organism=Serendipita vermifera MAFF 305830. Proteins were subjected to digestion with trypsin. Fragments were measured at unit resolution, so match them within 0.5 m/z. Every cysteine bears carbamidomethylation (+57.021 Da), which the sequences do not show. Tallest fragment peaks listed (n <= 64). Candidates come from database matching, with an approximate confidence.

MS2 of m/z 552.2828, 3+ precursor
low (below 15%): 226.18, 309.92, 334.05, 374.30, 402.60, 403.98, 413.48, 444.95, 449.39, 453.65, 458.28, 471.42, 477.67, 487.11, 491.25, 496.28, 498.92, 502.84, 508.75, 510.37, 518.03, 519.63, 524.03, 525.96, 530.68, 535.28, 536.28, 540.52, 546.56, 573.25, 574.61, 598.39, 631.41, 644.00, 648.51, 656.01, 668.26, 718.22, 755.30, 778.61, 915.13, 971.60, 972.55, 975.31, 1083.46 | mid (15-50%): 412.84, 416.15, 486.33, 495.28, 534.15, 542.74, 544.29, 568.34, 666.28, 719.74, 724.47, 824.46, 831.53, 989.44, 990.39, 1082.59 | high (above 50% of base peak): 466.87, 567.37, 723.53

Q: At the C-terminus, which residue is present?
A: Lysine, symbol K.

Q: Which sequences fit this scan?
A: TPEYVQITGVGDFTK
Certainty: 0.99

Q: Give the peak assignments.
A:
510.37,y4+
567.37,y5+
666.28,y6+
723.53,y7+
824.46,y8+
412.84,y8++
491.25,b4+
718.22,b6+
831.53,b7+
416.15,b7++
466.87,b8++
989.44,b9+
495.28,b9++
755.30,b14++
648.51,y6-H2O+
971.60,b9-H2O+
486.33,b9-H2O++
546.56,parent-H2O+++
568.34,y5+ isotope
724.47,y7+ isotope